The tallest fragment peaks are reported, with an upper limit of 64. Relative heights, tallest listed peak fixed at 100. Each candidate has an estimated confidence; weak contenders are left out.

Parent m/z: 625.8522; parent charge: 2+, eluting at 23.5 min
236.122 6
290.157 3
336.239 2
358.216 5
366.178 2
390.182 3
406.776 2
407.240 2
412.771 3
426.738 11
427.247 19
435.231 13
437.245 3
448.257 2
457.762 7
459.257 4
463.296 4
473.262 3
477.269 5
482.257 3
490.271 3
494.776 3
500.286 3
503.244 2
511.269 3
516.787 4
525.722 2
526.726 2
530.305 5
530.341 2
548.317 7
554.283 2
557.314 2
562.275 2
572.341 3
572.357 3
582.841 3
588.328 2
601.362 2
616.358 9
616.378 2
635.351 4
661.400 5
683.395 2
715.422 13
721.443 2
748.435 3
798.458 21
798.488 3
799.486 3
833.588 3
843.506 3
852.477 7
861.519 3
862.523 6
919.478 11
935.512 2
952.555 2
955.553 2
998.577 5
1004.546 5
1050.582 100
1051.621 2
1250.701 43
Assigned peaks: y3 at 390.18; y5 at 616.36; y6 at 715.42; y6²⁺ at 358.22; y7 at 852.48; y8²⁺ at 477.27; y9 at 1050.58; b6 at 635.35; b7 at 748.44; b8 at 861.52; b9 at 998.58; b10²⁺ at 548.32; y8-H2O at 935.51; y9-H2O²⁺ at 516.79; b8-H2O at 843.51; parent at 1250.70; internal PTHV at 435.23; internal PTHVIL at 661.40
Potential peptides:
1. SIPTHVILHPH [99%]
Mods: none
Calculated mass: 1249.6931 Da
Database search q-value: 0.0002
Organism: Caulobacter vibrioides
Precursor neutral mass: 1249.690 Da

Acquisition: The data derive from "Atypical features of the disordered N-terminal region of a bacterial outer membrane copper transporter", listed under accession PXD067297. The material is from Caulobacter vibrioides NA1000. Experimental condition: strain: NA1000; medium: PYE. The protease used was trypsin. The instrument in this experiment was timsTOF Pro.